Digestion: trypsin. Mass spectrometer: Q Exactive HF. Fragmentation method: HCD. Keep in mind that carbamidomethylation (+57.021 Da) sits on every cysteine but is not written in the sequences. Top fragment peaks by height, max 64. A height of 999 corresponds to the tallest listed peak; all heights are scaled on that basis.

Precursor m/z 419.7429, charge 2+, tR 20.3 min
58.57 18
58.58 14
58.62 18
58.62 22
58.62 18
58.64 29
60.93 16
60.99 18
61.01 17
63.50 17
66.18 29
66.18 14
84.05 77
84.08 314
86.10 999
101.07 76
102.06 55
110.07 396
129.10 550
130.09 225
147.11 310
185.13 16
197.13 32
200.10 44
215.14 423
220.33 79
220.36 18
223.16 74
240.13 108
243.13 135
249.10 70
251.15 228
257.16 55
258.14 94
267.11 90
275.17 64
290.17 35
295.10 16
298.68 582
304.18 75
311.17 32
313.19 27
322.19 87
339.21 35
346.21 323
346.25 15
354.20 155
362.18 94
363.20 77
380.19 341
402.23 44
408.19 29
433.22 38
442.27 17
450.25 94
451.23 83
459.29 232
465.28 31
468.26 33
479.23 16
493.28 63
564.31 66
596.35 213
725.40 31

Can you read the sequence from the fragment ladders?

The neutral mass calculated from the precursor m/z 419.7429 and charge 2+ is 837.471 Da.

y ions: C-terminus first, starting mass water plus a proton (19.018):
y1 147.11: +128.09 = K
y2 275.17: +128.06 = Q
y3 346.21: +71.04 = A
y4 459.29: +113.08 = L/I
y5 596.35: +137.06 = H
y6 725.40: +129.05 = E
Going from the last y ion to the whole peptide (MH+): 113.08 = L/I

With a proton (1.007) as the starting point, the b ladder from the N-terminus reads:
b2 243.13: +242.12 = maybe E + L/I, or K + N; order not shown
b3 380.19: +137.06 = H
b4 493.28: +113.09 = L/I
b5 564.31: +71.03 = A
Remaining mass between the last b ion and MH+ - H2O: 256.16 = maybe K + Q; order not shown

The matching peptide is LEHLAQK; 837.471 Da is its calculated mass. The ladders do not distinguish L from I.

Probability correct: 0.99
Assigned peaks: 84.05 imm E-H2O; 84.08 imm K-NH3; 86.10 imm L/I; 101.07 imm Q; 102.06 imm E; 110.07 imm H; 129.10 y1-H2O; 130.09 y1-NH3; 147.11 y1; 185.13 internal LA; 200.10 internal AQ; 215.14 a2; 223.16 internal HL-CO; 243.13 b2; 249.10 internal EH-H2O; 251.15 internal HL; 257.16 y2-H2O; 258.14 y2-NH3; 267.11 internal EH; 275.17 y2; 290.17 y5-NH3^2; 298.68 y5^2; 313.19 internal LAQ; 322.19 internal HLA; 346.21 y3; 354.20 y6-H2O^2; 362.18 b3-H2O; 363.20 y6^2; 380.19 b3; 442.27 y4-NH3; 450.25 internal HLAQ; 451.23 internal EHLA; 459.29 y4; 465.28 a4; 493.28 b4; 564.31 b5; 596.35 y5; 725.40 y6